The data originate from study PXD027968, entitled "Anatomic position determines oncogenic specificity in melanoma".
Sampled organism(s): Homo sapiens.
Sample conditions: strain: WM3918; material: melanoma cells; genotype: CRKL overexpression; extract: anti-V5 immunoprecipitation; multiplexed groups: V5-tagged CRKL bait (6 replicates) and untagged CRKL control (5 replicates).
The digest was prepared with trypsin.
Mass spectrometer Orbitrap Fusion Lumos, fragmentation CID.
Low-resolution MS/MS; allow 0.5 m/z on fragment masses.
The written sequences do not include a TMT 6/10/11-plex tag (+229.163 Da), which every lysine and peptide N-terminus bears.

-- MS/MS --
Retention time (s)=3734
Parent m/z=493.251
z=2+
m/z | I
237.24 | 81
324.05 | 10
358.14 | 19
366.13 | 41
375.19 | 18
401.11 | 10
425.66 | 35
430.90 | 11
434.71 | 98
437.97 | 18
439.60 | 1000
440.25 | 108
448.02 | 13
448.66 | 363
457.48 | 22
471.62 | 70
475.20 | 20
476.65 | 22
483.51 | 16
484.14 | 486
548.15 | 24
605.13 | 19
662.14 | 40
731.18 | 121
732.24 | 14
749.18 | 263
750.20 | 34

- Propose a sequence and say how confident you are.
  - GNFGGSFA (high, 99%)

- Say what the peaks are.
  401.11: b(2), 548.15: b(3), 605.13: b(4), 662.14: b(5), 749.18: b(6), 731.18: b(6)-H2O, 484.14: parent-H2O++, 750.20: b(6) isotope

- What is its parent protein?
  Heterogeneous nuclear ribonucleoprotein M (HNRNPM, P52272), residues 628 to 635.

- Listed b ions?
  b2, b3, b4, b5 and b6.

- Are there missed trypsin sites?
  No missed cleavages.

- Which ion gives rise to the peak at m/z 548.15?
  m/z 548.15: b(3), the first 3 residues (GNF), charge 1+.